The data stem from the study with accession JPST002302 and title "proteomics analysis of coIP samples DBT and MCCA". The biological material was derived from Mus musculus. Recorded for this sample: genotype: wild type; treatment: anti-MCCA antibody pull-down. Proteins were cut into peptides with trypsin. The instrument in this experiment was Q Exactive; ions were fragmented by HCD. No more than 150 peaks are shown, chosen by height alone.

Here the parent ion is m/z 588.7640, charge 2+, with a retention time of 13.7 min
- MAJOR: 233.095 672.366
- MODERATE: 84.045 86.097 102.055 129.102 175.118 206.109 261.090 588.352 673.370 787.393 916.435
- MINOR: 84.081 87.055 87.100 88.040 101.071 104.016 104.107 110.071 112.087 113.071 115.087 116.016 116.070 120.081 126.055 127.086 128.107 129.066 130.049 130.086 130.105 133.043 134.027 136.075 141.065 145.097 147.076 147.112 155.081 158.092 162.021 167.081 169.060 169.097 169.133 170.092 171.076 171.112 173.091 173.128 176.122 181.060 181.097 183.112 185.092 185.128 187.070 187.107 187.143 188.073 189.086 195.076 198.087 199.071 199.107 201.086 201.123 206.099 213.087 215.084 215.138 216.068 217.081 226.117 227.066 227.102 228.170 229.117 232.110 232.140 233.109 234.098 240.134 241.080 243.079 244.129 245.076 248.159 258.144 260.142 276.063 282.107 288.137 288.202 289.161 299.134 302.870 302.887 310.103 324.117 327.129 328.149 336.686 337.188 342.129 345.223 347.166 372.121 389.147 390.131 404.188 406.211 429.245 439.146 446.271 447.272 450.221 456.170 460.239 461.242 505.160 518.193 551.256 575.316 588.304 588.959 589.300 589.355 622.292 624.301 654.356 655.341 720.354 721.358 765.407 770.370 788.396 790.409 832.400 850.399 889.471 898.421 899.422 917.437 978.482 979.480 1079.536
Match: [+26.0157]-NGEEVAFDNR
Confidence: 0.35
Also possible: none
Measured neutral mass: 1175.513 Da
What each peak is: y1 (175.118), y2 (289.161), y3 (404.188), y4 (551.256), y5 (622.292), y6 (721.358), y7 (850.399), b1 (141.065), b2 (198.087), b3 (327.129), b4 (456.170), y1-17 (158.092), b2-17 (181.060), b3-17 (310.103), b4-17 (439.146), a1 (113.071), a2 (170.092), a3 (299.134), immonium E-18 (84.045), immonium N (87.055), immonium D (88.040), immonium E (102.055), immonium R-17 (112.087), immonium F (120.081), y1 isotope (176.122)